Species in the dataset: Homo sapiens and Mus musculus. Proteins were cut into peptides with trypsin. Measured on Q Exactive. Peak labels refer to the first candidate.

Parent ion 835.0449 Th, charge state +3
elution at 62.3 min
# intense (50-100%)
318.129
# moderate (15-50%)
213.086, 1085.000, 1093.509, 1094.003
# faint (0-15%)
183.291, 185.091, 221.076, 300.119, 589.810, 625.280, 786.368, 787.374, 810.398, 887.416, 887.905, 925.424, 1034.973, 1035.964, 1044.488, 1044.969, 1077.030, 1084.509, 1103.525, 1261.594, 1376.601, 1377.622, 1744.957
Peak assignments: 185.091: internal-PD-CO; 213.086: internal-PD; 221.076: y2; 300.119: y3-H2O; 318.129: y3; 625.280: internal-PDPDTV; 786.368: b6; 887.416: b16^2; 1034.973: b19-H2O^2; 1084.509: b20-H2O^2; 1085.000: b20-NH3^2; 1093.509: b20^2; 1094.003: b20^2 13C; 1103.525: b9; 1261.594: b11; 1376.601: b12
Best match: EQREKDSVMSAN(deam)GKPDPDTVPDS, probability 0.80